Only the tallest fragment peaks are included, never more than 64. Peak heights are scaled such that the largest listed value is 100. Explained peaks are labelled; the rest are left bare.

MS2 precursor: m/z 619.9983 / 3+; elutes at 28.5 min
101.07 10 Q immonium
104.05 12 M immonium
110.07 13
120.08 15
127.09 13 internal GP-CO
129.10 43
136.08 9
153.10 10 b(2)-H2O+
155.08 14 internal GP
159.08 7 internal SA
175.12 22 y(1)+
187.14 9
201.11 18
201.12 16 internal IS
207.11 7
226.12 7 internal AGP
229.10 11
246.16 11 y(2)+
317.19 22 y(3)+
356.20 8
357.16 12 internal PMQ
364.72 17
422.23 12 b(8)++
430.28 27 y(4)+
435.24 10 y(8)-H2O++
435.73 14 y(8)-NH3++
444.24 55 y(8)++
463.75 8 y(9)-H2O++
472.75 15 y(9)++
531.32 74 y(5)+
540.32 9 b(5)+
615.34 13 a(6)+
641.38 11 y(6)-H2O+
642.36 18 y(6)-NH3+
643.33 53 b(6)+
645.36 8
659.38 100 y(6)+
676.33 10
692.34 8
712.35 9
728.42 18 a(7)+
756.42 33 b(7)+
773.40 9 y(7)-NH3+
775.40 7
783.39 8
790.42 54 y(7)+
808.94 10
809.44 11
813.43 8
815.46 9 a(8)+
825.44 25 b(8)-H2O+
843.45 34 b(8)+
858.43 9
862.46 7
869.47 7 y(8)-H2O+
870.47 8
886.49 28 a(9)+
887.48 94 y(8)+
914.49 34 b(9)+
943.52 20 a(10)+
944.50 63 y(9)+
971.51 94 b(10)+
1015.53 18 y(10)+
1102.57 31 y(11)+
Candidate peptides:
1. GIRVNCISAGPMQTLAAR	99%
Chemical formula: C77H136N26O23S2 | Theoretical neutral mass: 1856.9713 Da | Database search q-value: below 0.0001 | Protein: Enoyl-[acyl-carrier-protein] reductase [NADH] (Amuc_1642, B2UM18) | Residues: 185-202 | Protein's organism: Akkermansia muciniphila | Measured neutral mass: 1856.973 Da | Residues the ladder does not order: G1-N5

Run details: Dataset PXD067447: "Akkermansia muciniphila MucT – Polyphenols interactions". The analysed material came from Akkermansia muciniphila ATCC BAA-835. Recorded for this sample: strain: MucT (ATCC BAA-835); material: cells; medium: basal medium; treatment: vehicle control; time: 21 h. The enzyme used for digestion was trypsin. Fragmentation was carried out by HCD, with Orbitrap Exploris 480 as the instrument.